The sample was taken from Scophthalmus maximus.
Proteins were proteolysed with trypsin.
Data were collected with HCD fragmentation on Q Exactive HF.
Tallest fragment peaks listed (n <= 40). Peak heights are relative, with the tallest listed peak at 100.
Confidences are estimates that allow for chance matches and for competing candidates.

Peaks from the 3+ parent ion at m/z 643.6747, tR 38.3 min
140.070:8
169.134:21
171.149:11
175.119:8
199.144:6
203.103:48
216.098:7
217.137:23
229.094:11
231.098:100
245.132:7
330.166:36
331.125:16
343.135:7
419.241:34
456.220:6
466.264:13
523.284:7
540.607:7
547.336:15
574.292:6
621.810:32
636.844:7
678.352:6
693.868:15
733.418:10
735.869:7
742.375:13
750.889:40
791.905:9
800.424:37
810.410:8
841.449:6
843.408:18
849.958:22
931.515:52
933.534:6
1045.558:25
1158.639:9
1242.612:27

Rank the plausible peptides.
TEVVNNNLNPTWKPFR - 90%

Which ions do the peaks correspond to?
231.098 b2 | 931.515 y7 | 203.103 a2 | 750.889 y12 2+ | 800.424 y13 2+ | 330.166 b3 | 419.241 y3 | 1045.558 y8 | 849.958 y14 2+ | 547.336 y4 | 693.868 y11 2+ | 466.264 y7 2+ | 742.375 y12-NH3 2+ | 229.094 int. NN | 171.149 int. VV-CO | 733.418 y5 | 791.905 y13-NH3 2+ | 1158.639 y9 | 175.119 y1 | 636.844 y10 2+ | 523.284 y8 2+ | 343.135 int. NNN | 841.449 y14-NH3 2+ | 199.144 int. VV | 456.220 int. NNNL